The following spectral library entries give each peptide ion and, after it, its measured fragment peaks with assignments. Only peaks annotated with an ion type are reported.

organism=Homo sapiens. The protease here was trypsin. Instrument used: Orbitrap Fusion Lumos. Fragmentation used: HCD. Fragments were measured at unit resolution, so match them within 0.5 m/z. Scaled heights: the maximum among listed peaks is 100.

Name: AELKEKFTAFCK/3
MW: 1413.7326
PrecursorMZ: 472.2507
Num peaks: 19
120.17 51 immonium F
129.11 99 y_1-H2O+
147.14 29 y_1+
173.16 100 a_2+
201.10 62 b_2+
250.17 36 y_2+
397.21 31 y_3+
424.05 24 b_7++
466.40 24 p-H2O+++
468.24 32 y_4+
551.45 66 y_9++
569.29 55 y_5+
607.99 87 y_10++
672.56 32 y_11++
716.34 37 y_6+
717.37 20 y_6+ M+1
844.39 23 y_7+
973.47 37 y_8+
974.49 27 y_8+ M+1
Conf.: 99%